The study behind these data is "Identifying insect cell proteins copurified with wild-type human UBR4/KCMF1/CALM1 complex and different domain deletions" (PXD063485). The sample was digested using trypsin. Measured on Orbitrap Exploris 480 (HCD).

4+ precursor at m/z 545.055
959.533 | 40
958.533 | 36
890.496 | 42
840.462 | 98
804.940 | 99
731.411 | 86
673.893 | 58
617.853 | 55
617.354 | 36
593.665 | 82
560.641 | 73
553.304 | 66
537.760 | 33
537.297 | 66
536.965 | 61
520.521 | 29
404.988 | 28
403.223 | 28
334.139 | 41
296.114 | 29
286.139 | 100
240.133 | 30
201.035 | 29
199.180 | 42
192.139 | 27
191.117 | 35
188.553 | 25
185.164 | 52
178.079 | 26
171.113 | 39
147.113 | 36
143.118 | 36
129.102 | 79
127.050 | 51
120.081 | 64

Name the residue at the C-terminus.
The residue is lysine (K).

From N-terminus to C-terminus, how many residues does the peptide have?
It has 20 residues.

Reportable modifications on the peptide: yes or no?
No, none to report.

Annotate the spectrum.
147.113 y1 +K; 958.533 y9; 553.304 y10++ +F; 617.354 y11++ +K; 673.893 y12++ +I; 731.411 y13++ +D; 804.940 y14++ +F; 536.965 y14+++; 840.462 y15++ +A; 560.641 y15+++; 593.665 y16+++ +V; 286.139 b3 +GDL; 129.102 y1-H2O; 143.118 int. VA-CO; 171.113 int. VA; 334.139 int. AFD; 120.081 F immonium; 537.297 y14+++ M+1; 959.533 y9 M+1

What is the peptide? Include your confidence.
GDLLVAFDIKFPDRLSSGVK
Confidence: confident, 98%
Runners-up: nothing close